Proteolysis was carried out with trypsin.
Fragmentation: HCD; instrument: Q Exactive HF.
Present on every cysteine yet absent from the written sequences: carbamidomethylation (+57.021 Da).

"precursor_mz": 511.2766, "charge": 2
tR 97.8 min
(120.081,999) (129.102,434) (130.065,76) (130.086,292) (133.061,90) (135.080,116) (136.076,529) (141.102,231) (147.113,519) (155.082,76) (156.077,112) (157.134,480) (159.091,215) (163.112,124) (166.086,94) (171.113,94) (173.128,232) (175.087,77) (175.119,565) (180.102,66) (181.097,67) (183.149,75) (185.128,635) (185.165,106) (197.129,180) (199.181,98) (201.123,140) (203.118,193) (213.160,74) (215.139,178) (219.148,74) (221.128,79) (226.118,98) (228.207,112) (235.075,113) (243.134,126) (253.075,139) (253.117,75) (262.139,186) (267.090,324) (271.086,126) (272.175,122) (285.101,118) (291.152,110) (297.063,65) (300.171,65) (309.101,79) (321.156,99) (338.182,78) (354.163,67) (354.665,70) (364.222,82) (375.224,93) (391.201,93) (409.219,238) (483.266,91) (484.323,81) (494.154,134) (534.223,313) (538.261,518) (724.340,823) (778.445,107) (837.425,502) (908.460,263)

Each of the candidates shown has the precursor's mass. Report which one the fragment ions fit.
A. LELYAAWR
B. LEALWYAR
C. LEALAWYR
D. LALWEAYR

Best fit: D
Matched b and y ions per candidate: 3 for A, 4 for B, 4 for C and 8 for D.

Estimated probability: 99%
Ion assignments: immonium Y (136.08); a_2 (157.13); immonium W (159.09); y_1 (175.12); b_2 (185.13); y_2-NH3 (321.16); y_2 (338.18); y_5-NH3^2 (354.16); y_3 (409.22); y_4 (538.26); y_5 (724.34); y_6 (837.43); y_7 (908.46)